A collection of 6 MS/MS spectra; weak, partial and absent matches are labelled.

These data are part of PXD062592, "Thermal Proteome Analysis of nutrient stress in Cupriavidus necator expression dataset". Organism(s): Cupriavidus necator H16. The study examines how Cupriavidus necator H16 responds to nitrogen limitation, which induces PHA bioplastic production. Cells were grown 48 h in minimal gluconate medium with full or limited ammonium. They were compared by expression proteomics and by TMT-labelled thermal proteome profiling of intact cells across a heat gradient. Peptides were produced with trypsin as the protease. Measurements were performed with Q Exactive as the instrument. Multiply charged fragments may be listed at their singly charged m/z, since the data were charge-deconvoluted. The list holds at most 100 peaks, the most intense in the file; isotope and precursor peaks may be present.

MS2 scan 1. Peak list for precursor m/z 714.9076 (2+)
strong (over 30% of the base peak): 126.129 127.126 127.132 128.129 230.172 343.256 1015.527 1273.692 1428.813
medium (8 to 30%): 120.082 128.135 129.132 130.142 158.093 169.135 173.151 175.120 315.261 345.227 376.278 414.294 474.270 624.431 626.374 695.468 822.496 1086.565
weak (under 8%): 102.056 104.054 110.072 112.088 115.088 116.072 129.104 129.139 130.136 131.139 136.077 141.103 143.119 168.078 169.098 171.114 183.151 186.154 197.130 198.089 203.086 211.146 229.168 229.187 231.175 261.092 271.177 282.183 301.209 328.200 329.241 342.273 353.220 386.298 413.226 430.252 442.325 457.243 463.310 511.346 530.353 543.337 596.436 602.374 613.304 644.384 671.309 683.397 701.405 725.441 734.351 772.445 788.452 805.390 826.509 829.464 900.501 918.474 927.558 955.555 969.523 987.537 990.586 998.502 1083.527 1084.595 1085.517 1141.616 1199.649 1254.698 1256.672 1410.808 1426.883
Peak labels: 102.056 (immonium E), 104.054 (immonium M), 112.088 (immonium R-17), 126.129 (tag reporter), 127.126 (tag reporter), 127.132 (tag reporter), 128.129 (tag reporter), 128.135 (tag reporter), 129.132 (tag reporter), 129.139 (tag reporter), 130.136 (tag reporter), 130.142 (tag reporter), 131.139 (tag reporter), 158.093 (y1-17), 175.120 (y1), 230.172 (tag ion), 231.175 (tag ion 13C), 271.177 (y2-17), 282.183 (internal-API), 315.261 (a1), 328.200 (y3-17), 343.256 (b1), 345.227 (y3), 353.220 (internal-APIA), 386.298 (a2), 413.226 (internal-PIAM), 414.294 (b2), 457.243 (y4-17), 474.270 (y4), 511.346 (b3), 596.436 (a4), 624.431 (b4), 671.309 (internal-PIAMEE), 695.468 (b5), 734.351 (y6), 805.390 (y7), 826.509 (b6), 918.474 (y8), 927.558 (a7), 955.555 (b7), 998.502 (y9-17), 1015.527 (y9), 1084.595 (b8), 1086.565 (y10), 1141.616 (b9), 1254.698 (b10), 1428.813 (prec)
Suggested sequence: [+229.1629]-IAPIAMEEGLR, probability 99%
Mass error: -0.2 ppm; Taxon: Cupriavidus necator

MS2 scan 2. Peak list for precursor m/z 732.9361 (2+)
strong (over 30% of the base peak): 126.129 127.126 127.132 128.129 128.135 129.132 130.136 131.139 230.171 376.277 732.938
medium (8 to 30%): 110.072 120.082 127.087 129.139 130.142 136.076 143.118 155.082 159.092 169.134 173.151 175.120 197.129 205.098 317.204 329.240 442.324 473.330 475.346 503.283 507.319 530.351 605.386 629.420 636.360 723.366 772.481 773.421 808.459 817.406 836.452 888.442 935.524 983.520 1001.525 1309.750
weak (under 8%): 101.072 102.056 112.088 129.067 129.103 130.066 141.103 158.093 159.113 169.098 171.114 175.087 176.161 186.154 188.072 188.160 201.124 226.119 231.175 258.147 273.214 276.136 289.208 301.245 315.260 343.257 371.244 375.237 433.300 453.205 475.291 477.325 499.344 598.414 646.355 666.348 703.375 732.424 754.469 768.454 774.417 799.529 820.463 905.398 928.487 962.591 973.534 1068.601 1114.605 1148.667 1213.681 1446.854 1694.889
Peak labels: 126.129 (tag reporter), 127.126 (tag reporter), 127.132 (tag reporter), 128.129 (tag reporter), 128.135 (tag reporter), 129.132 (tag reporter), 129.139 (tag reporter), 130.136 (tag reporter), 130.142 (tag reporter), 131.139 (tag reporter), 136.076 (immonium Y), 159.092 (immonium W), 230.171 (tag ion), 231.175 (tag ion 13C), 289.208 (a1), 317.204 (b1), 376.277 (y1), 473.330 (y2), 475.291 (a2), 503.283 (b2), 530.351 (y3), 629.420 (y4), 666.348 (b3), 723.366 (b4), 732.938 (prec^2), 799.529 (y6), 808.459 (a5), 836.452 (b5), 935.524 (b6), 962.591 (y7), 1148.667 (y8)
Suggested sequence: [+229.1629]-SWYGLVGPK[+229.1629], probability 99%
Mass error: +2.3 ppm; Taxon: Cupriavidus necator

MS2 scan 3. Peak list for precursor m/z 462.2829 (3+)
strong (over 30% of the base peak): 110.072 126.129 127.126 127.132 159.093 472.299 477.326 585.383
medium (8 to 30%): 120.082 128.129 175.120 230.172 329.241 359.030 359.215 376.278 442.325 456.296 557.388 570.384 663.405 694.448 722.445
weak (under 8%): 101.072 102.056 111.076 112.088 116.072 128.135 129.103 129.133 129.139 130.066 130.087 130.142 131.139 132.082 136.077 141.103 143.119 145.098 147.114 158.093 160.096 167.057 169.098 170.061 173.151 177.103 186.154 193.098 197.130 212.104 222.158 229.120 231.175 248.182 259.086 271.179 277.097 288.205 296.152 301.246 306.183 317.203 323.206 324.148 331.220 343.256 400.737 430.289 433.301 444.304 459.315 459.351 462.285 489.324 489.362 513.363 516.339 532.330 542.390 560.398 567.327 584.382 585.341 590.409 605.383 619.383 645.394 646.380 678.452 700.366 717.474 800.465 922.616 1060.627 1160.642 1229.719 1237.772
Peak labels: 102.056 (immonium E), 110.072 (immonium H), 111.076 (immonium H 13C), 126.129 (tag reporter), 127.126 (tag reporter), 127.132 (tag reporter), 128.129 (tag reporter), 128.135 (tag reporter), 129.133 (tag reporter), 129.139 (tag reporter), 130.142 (tag reporter), 131.139 (tag reporter), 159.093 (immonium W), 160.096 (immonium W 13C), 230.172 (tag ion), 231.175 (tag ion 13C), 296.152 (internal-HW-28), 324.148 (internal-HW), 331.220 (a1), 359.215 (b1), 376.278 (y1), 400.737 (y4^2), 444.304 (a2), 459.315 (y2-18), 462.285 (prec^3), 472.299 (b2), 477.326 (y2), 557.388 (a3), 585.383 (b3), 645.394 (y3-18), 646.380 (y3-17), 663.405 (y3), 694.448 (a4), 722.445 (b4), 800.465 (y4)
Suggested sequence: [+229.1629]-ELLHWTK[+229.1629], probability 99%
Mass error: -0.8 ppm

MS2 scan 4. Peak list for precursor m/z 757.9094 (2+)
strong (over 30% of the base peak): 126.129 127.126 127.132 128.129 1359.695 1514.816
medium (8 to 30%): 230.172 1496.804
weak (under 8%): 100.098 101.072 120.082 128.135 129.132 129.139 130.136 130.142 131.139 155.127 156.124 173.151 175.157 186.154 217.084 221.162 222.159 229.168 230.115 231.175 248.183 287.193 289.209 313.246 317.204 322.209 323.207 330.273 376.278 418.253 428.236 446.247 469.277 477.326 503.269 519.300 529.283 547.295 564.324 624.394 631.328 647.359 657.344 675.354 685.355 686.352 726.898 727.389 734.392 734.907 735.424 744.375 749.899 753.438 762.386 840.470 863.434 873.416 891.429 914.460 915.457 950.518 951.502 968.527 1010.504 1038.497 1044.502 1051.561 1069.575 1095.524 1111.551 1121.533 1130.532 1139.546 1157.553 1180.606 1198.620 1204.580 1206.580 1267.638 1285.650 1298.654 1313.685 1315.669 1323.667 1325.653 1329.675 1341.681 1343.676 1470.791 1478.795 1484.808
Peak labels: 101.072 (immonium Q), 120.082 (immonium F), 126.129 (tag reporter), 127.126 (tag reporter), 127.132 (tag reporter), 128.129 (tag reporter), 128.135 (tag reporter), 129.132 (tag reporter), 129.139 (tag reporter), 130.136 (tag reporter), 130.142 (tag reporter), 131.139 (tag reporter), 230.172 (tag ion), 231.175 (tag ion 13C), 289.209 (a1), 317.204 (b1), 376.278 (y1), 418.253 (a2), 428.236 (b2-18), 446.247 (b2), 477.326 (y2), 519.300 (a3), 529.283 (b3-18), 547.295 (b3), 624.394 (y3), 647.359 (a4), 657.344 (b4-18), 675.354 (b4), 734.392 (a5), 735.424 (y4-18), 744.375 (b5-18), 753.438 (y4), 762.386 (b5), 840.470 (y5), 863.434 (a6), 873.416 (b6-18), 891.429 (b6), 950.518 (y6-18), 951.502 (y6-17), 968.527 (y6), 1010.504 (a7), 1038.497 (b7), 1051.561 (y7-18), 1069.575 (y7), 1111.551 (a8), 1121.533 (b8-18), 1139.546 (b8), 1180.606 (y8-18), 1198.620 (y8), 1514.816 (prec)
Suggested sequence: [+229.1629]-SETQSEFTK[+229.1629], probability 99%
Mass error: +0.8 ppm; Taxon: Cupriavidus necator

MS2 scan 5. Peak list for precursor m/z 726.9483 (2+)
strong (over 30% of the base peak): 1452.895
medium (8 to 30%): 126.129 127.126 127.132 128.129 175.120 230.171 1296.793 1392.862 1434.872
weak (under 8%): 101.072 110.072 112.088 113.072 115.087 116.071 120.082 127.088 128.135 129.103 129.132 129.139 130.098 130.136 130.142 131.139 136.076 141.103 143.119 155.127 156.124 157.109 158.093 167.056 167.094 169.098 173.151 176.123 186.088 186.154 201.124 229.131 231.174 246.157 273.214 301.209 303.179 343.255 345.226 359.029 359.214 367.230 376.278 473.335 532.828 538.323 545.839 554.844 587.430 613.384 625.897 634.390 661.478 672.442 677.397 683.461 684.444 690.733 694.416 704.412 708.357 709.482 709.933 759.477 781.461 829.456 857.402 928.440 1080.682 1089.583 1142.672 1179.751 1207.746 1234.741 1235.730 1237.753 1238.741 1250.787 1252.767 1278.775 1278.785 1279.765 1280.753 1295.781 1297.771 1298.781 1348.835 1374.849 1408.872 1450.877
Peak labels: 112.088 (immonium R-17), 126.129 (tag reporter), 127.126 (tag reporter), 127.132 (tag reporter), 128.129 (tag reporter), 128.135 (tag reporter), 129.132 (tag reporter), 129.139 (tag reporter), 130.136 (tag reporter), 130.142 (tag reporter), 131.139 (tag reporter), 157.109 (y1-18), 158.093 (y1-17), 175.120 (y1), 176.123 (y1 13C), 229.131 (y2-17), 230.171 (tag ion), 231.174 (tag ion 13C), 246.157 (y2), 345.226 (y3), 545.839 (b6-18^2), 554.844 (b6^2), 587.430 (b1), 672.442 (y6), 781.461 (b3), 1179.751 (a7), 1207.746 (b7), 1250.787 (a8), 1278.775 (b8), 1452.895 (prec)
Suggested sequence: [+229.1629]-K[+229.1629]GDILTVAR and a sodium ion in place of a proton (+21.982 Da), position not fixed by the fragments, probability 40%

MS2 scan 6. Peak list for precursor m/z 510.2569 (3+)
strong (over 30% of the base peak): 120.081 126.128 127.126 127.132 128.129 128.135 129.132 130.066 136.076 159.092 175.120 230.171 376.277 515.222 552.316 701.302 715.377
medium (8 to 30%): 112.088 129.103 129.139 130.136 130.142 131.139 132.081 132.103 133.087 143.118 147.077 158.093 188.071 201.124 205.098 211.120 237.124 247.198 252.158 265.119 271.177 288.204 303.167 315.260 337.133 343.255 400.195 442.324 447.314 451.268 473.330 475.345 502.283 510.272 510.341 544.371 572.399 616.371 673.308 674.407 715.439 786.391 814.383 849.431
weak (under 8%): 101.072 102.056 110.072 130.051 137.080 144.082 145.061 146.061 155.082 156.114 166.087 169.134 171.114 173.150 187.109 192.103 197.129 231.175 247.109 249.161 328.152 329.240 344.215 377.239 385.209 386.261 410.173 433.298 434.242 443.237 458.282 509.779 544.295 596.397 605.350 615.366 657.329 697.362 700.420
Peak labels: 112.088 (immonium R-17), 126.128 (tag reporter), 127.126 (tag reporter), 127.132 (tag reporter), 128.129 (tag reporter), 128.135 (tag reporter), 129.132 (tag reporter), 129.139 (tag reporter), 130.136 (tag reporter), 130.142 (tag reporter), 131.139 (tag reporter), 136.076 (immonium Y), 137.080 (immonium Y 13C), 158.093 (y1-17), 159.092 (immonium W), 175.120 (y1), 211.120 (b2-17), 271.177 (y2-17), 288.204 (y2), 400.195 (b4), 434.242 (y3-17), 451.268 (y3), 515.222 (b5), 552.316 (y4), 673.308 (a6), 701.302 (b6), 715.377 (y5), 786.391 (a7), 814.383 (b7)
Suggested sequence: ARGDDWLYTYLR, probability 99%
Mass error: +1.2 ppm; Taxon: Cupriavidus necator